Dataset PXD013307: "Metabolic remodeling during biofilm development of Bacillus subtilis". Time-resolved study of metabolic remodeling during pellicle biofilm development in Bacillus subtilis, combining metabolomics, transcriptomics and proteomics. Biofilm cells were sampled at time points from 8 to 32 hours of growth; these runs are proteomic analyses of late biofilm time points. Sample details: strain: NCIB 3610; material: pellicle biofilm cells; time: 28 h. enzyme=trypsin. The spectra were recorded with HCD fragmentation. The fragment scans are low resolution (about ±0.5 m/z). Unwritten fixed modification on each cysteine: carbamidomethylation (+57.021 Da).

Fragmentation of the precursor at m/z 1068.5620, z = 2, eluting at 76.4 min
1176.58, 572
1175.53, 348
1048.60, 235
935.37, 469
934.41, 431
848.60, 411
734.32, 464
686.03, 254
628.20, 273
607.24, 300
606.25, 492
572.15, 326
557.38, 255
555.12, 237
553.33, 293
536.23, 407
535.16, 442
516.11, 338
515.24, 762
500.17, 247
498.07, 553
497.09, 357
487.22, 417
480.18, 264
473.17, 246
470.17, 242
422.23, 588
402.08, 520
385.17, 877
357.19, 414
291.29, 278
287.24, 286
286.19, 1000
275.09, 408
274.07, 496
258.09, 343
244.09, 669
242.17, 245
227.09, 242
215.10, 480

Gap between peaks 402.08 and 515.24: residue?
The gap comes to 113.16. The residue that fits is leucine or isoleucine (L/I), residue mass 113.08.

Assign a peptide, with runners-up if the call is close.
  SADQLMSDIQLSLQALFQK | fairly confident, 90%

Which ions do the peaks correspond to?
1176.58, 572 none
1175.53, 348 y10
1048.60, 235 none
935.37, 469 none
934.41, 431 y8
848.60, 411 none
734.32, 464 y6
686.03, 254 none
628.20, 273 b6-H2O
607.24, 300 none
606.25, 492 y5
572.15, 326 none
557.38, 255 none
555.12, 237 none
553.33, 293 none
536.23, 407 none
535.16, 442 y4
516.11, 338 b5 isotope
515.24, 762 b5
500.17, 247 none
498.07, 553 none
497.09, 357 b5-H2O
487.22, 417 a5
480.18, 264 none
473.17, 246 none
470.17, 242 none
422.23, 588 y3
402.08, 520 b4
385.17, 877 none
357.19, 414 none
291.29, 278 none
287.24, 286 none
286.19, 1000 none
275.09, 408 none
274.07, 496 b3
258.09, 343 none
244.09, 669 none
242.17, 245 none
227.09, 242 none
215.10, 480 none

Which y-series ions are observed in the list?
y3, y4, y5, y6, y8 and y10.

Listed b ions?
b3, b4 and b5.

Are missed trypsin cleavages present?
Count: 0.